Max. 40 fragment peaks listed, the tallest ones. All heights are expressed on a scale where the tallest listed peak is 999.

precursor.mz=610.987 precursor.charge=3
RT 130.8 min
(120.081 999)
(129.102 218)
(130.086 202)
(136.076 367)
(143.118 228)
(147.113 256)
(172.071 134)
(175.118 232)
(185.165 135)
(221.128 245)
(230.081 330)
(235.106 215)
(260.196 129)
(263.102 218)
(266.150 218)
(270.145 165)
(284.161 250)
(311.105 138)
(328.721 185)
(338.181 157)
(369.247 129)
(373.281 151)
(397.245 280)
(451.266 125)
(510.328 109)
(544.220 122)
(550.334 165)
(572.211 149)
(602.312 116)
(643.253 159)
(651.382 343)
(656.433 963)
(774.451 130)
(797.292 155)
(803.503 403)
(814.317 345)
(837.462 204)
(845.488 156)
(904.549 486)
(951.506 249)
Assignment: YM[+15.9949]GGFAGNITFPSVILK
Confidence: near certain, 99%
Modifications: oxidation on M2; Elemental formula: C86H131N19O23S; Theoretical neutral mass: 1829.9386 Da; Backbone bonds with an ion: 10 of 16; From protein: NADH dehydrogenase [ubiquinone] 1 beta subcomplex subunit 3 (Ndufb3, Q9CQZ6); Position in protein: 59-75; Species: Mus musculus; Neutral mass: 1829.939 Da
Marked peaks: 120.081: imm(F) | 129.102: y1-H2O | 130.086: y1-NH3 | 136.076: imm(Y) | 147.113: y1 | 172.071: GN internal | 260.196: y2 | 266.150: PSV-H2O internal | 284.161: PSV internal | 311.105: b2 | 328.721: y6²⁺ | 373.281: y3 | 397.245: PSVI internal | 510.328: PSVIL internal | 544.220: a5 | 572.211: b5 | 643.253: b6 | 656.433: y6 | 797.292: b8-NH3 | 803.503: y7 | 814.317: b8 | 904.549: y8

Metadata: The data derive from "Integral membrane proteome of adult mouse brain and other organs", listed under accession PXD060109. Sample species: Mus musculus. enzyme=trypsin.